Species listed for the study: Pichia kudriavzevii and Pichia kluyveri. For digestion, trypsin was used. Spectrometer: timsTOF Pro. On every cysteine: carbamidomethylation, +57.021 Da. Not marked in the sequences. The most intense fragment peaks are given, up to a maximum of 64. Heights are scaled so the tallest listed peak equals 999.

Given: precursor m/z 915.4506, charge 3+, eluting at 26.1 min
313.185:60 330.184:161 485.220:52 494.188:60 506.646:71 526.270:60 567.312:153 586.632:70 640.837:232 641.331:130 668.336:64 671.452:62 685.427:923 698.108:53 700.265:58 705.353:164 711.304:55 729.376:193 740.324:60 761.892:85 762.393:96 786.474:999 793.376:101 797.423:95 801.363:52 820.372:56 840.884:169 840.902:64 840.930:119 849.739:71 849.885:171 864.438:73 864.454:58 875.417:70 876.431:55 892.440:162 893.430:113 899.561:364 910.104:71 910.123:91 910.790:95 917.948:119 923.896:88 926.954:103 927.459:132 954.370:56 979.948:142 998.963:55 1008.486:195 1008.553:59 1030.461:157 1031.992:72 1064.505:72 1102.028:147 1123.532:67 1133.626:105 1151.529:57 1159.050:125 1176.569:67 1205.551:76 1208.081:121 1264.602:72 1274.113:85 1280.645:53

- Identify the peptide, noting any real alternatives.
  VVMVNWYGDSALEM[Oxidation]SM[Oxidation]ITPSGVVVK
Confidence in the match: 0.99

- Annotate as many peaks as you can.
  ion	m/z
b3	330.184
b5-NH3	526.270
y11^2+	567.312
y12^2+	640.837
y7	685.427
y13^2+	705.353
b6	729.376
y14^2+	761.892
y14^2+ isotope	762.393
y8	786.474
y15^2+	797.423
y16^2+	840.930
b7-NH3	875.417
b7	892.440
y9	899.561
y18-H2O^2+	917.948
y18^2+	926.954
y18^2+ isotope	927.459
y19^2+	1008.486
b9	1064.505
a10	1123.532
y11	1133.626
b10	1151.529
b11-NH3	1205.551
y22^2+	1208.081
y23-H2O^2+	1264.602
y12	1280.645

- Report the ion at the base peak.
  The annotation at m/z 786.474 is y8, which stands for the last 8 residues (TPSGVVVK), charge 1+.

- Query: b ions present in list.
  b3, b6, b7, b9 and b10.

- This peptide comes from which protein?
  Flocculation protein FLO10 (BOH78_1207, A0A1V2LS79, Pichia kudriavzevii), residues 499 to 523; number of other genes with the same peptide: 2.